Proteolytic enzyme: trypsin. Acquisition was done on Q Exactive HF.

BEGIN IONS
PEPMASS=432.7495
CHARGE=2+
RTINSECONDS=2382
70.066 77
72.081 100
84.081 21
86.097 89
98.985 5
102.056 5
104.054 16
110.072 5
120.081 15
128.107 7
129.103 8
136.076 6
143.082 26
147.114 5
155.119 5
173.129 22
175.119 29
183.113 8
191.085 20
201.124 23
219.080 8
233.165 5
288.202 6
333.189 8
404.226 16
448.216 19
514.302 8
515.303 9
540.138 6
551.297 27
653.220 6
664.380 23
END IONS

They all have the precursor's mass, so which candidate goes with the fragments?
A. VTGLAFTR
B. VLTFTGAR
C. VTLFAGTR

Chosen: C (VTLFAGTR). b and y ions that find a matching peak: 3 for A, 3 for B and 6 for C.

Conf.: very high, 99%
Assigned peaks: imm V = 72.081, imm L/I = 86.097, imm F = 120.081, a2 = 173.129, y1 = 175.119, b2-H2O = 183.113, b2 = 201.124, y3 = 333.189, y4 = 404.226, b5-H2O = 514.302, y5 = 551.297, y6 = 664.380